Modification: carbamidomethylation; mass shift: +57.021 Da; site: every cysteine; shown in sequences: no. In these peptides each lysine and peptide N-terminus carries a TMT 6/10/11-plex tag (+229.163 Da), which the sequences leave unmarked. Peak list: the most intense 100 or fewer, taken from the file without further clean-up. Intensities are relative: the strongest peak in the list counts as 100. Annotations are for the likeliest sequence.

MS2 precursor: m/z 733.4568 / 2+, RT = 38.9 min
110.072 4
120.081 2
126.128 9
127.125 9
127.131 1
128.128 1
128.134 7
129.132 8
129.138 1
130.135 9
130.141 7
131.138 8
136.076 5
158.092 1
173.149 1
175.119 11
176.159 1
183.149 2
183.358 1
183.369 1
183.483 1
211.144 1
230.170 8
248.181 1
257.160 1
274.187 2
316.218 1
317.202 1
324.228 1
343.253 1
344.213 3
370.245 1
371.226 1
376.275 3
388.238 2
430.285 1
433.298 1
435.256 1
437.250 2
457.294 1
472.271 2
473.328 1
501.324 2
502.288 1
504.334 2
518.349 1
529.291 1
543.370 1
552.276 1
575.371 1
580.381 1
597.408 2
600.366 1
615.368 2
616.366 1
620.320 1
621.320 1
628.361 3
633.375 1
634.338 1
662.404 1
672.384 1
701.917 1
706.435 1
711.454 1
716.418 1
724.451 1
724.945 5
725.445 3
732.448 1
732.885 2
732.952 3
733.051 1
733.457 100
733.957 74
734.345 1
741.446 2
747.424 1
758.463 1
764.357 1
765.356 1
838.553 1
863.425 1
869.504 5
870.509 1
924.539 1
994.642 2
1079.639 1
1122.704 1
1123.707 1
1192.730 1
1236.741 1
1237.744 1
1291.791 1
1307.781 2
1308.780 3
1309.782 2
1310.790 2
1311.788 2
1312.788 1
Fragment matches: 175.119 y1 +R; 274.187 y2 +V; 597.408 y5 +PIL; 838.553 y7 +LQ; 994.642 y9 +GV; 1122.704 y10 +Q; 344.213 b1 +N; 472.271 b2 +Q; 529.291 b3 +G; 628.361 b4 +V; 741.446 b5 +L; 869.504 b6 +Q; 1079.639 b8 +PI; 1192.730 b9 +L; 1291.791 b10 +V; 158.092 y1-NH3; 257.160 y2-NH3; 370.245 y3-NH3; 580.381 y5-NH3; 316.218 a1; 600.366 a4; 724.451 precursor-H2O^2+; 724.945 precursor-NH3^2+; 733.457 precursor^2+; 324.228 int. PIL; 230.170 whole tag; 126.128 tag reporter; 127.125 tag reporter; 127.131 tag reporter; 128.128 tag reporter; 128.134 tag reporter; 129.132 tag reporter; 129.138 tag reporter; 130.135 tag reporter; 130.141 tag reporter; 131.138 tag reporter; 725.445 precursor-NH3^2+ isotope; 733.957 precursor^2+ isotope; 870.509 b6 isotope; 1123.707 y10 isotope
Candidates, best first: {"NQGVLQPILVR": 0.99}
Chemical formula: C63[13C]4H117N18[15N]O17; Calculated mass: 1464.8979 Da; Bonds covered: 9 of 10; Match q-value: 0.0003; From protein: Chromosome partitioning protein ParB (DQK91_04125, A0A6P1ZJU7); Order not shown by the fragments: P7-I8

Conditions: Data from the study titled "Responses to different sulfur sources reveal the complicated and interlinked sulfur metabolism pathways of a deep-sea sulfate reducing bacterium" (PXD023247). The origin of the sample is Oceanidesulfovibrio marinus. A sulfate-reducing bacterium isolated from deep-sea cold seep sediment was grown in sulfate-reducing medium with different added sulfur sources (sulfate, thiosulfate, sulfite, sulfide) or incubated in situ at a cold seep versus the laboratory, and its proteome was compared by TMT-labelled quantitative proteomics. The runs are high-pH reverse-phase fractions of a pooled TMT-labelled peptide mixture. Sample conditions: run type: fraction series; strain: CS1; material: cells. Proteins were subjected to digestion with trypsin. Which instrument and fragmentation? Q Exactive Plus and HCD.